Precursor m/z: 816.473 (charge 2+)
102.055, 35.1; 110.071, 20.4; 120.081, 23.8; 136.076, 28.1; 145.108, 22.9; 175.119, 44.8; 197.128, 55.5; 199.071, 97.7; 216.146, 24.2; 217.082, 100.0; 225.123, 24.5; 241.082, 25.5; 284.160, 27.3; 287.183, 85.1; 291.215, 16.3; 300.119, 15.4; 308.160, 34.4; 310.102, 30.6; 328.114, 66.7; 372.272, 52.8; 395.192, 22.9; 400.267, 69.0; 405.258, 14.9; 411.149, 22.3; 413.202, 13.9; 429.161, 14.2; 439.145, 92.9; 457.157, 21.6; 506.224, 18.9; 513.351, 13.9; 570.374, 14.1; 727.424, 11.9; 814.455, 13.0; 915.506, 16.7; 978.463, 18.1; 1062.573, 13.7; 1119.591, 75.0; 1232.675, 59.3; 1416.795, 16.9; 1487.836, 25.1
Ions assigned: 175.119 = y1 +R; 727.424 = y6; 814.455 = y7 +S; 915.506 = y8 +T; 1062.573 = y9 +F; 1119.591 = y10 +G; 1232.675 = y11 +L; 1416.795 = y13 +AI; 216.146 = b1 +[+144.1021]-A; 287.183 = b2 +A; 400.267 = b3 +I; 513.351 = b4 +L; 570.374 = b5 +G; 372.272 = a3; 284.160 = int(SPV); 120.081 = Imm-F; 145.108 = tag ion
Proposed sequence: [+144.1021]-AAILGFTSPVWAVR (confident, 99%)
PTMs: an iTRAQ 4-plex tag on the N-terminus
Molecular formula: C75[13C]3H122N19[15N]O18
Calculated monoisotopic mass: 1630.9317 Da
Cleavages seen: 9 of 13
From protein: tRNA (32-2'-O)-methyltransferase regulator THADA (Thada, A8C756)
Species: Mus musculus
Precursor neutral mass: 1630.931 Da
Order not shown by the fragments: P9-V13

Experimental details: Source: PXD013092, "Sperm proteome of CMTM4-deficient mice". The material is from Mus musculus. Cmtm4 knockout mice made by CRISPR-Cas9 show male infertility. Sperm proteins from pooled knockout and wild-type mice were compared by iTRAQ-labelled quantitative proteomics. The protein sample was treated with trypsin for digestion. Analysis was carried out on Q Exactive.